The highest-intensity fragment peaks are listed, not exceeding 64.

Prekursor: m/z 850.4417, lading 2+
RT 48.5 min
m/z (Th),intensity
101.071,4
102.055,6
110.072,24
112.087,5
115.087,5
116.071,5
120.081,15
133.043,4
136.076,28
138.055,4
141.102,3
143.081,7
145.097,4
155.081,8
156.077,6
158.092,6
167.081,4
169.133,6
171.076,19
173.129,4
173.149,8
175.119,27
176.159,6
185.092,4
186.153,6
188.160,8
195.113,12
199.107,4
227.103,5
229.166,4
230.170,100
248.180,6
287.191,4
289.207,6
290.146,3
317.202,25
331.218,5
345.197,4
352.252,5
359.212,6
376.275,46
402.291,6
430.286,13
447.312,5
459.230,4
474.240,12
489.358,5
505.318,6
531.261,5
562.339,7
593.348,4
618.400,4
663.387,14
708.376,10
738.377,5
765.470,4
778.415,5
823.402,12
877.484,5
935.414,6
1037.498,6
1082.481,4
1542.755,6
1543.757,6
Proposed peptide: [+229.1629]-SLYDDVDTGEK[+229.1629]
ID confidence: 0.99
Alternatives: none
PTMs: a TMT 6/10/11-plex tag on the N-terminus and a TMT 6/10/11-plex tag on K11
Molecular formula: C68[13C]8H120N14[15N]2O27
Calculated monoisotopic mass: 1698.8718 Da
Error: -1.7 ppm
Backbone bonds with an ion: 10 of 10
Organism: Homo sapiens
Measured neutral mass: 1698.869 Da
Order taken from the database: none
Explained peaks:
230.170: cleaved tag
376.275: y1
136.076: immonium Y
317.202: b1
663.387: y4
430.286: b2
823.402: b5
708.376: b4
562.339: y3
102.055: immonium E
289.207: a1
402.291: a2
1037.498: b7
505.318: y2
778.415: y5
877.484: y6
593.348: b3

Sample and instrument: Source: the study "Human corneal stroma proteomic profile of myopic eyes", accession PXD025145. The biological source of the sample is Homo sapiens. Recorded for this sample: run type: fraction series; material: corneal stroma tissue (surgical lenticule); clinical group: myopia; tmt channels: low myopia (3 pools) and high myopia (3 pools); fraction: fraction 2. Cleaved with trypsin. The fragmentation method was HCD, and the measurements were made on Q Exactive.